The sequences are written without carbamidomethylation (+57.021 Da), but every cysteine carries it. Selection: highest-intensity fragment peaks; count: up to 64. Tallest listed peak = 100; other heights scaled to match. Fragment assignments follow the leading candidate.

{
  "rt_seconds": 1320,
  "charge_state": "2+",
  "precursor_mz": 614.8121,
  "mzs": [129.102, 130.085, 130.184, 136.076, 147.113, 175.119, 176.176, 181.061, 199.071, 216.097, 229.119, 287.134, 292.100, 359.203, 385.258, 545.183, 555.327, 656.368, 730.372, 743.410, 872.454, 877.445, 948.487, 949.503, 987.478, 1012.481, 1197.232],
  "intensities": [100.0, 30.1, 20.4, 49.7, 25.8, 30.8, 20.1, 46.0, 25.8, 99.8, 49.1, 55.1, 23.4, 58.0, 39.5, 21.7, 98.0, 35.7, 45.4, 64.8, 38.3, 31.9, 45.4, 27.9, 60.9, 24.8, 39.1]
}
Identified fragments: y1 +R (175.119), y3 +PS (359.203), y5 +PV (555.327), y6 +T (656.368), y7 +S (743.410), y8 +E (872.454), y9 +D (987.478)
Candidates:
1) GALDESTPVPSR - 99%
Error: +0.1 ppm | Share of listed intensity explained: 32% | Bonds covered: 7 of 11 | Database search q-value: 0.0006 | Precursor neutral mass: 1227.610 Da

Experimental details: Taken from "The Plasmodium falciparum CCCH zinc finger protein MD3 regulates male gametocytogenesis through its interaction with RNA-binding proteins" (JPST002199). The sample: organism: Plasmodium falciparum. Digestion was done with trypsin. Ions fragmented via HCD.